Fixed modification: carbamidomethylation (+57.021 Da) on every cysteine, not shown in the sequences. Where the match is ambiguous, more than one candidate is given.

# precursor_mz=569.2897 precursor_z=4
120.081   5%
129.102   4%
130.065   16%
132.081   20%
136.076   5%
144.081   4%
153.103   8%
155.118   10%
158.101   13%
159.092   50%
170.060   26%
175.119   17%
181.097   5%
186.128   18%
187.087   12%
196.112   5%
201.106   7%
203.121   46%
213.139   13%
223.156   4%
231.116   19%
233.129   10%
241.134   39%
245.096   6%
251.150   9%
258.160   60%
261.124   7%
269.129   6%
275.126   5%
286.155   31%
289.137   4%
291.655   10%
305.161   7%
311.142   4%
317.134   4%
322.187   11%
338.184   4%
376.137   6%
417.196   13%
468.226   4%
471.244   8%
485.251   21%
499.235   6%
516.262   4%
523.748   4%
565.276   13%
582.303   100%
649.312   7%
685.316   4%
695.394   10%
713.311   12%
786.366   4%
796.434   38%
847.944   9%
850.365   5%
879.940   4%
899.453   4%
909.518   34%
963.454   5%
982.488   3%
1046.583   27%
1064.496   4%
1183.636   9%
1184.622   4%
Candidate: WVMVPMM[Oxidation]SLHHLTIPYFR, 50%; WVMVPM[Oxidation]MSLHHLTIPYFR, 50%
Localization is not certain.
Protein: Alpha-1-antichymotrypsin (SERPINA3, P01011)
Residues: 238-255
Protein's organism: Homo sapiens
Matched peaks under the best match: 120.081 (Imm-F) | 136.076 (Imm-Y) | 159.092 (Imm-W) | 175.119 (y1) | 203.121 (VM-CO internal) | 223.156 (LH-CO internal) | 231.116 (VM internal) | 233.129 (PY-CO internal) | 251.150 (LH internal) | 258.160 (a2) | 261.124 (PY internal) | 275.126 (HH internal) | 286.155 (b2) | 291.655 (y4++) | 305.161 (y2-NH3) | 311.142 (YF internal) | 322.187 (y2) | 338.184 (SLH internal) | 376.137 (PMM[Oxidation] internal) | 417.196 (b3) | 468.226 (y3-NH3) | 485.251 (y3) | 516.262 (b4) | 565.276 (y4-NH3) | 582.303 (y4) | 713.311 (PMM[Oxidation]SLH internal) | 796.434 (y6) | 847.944 (y14-CH4SO++) | 879.940 (y14++) | 909.518 (y7) | 1046.583 (y8) | 1183.636 (y9)

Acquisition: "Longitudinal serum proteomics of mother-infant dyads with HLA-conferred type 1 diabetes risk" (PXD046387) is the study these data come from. Species: Homo sapiens. Digestion of the proteins employed trypsin. MS/MS on Q Exactive HF, fragmentation by HCD.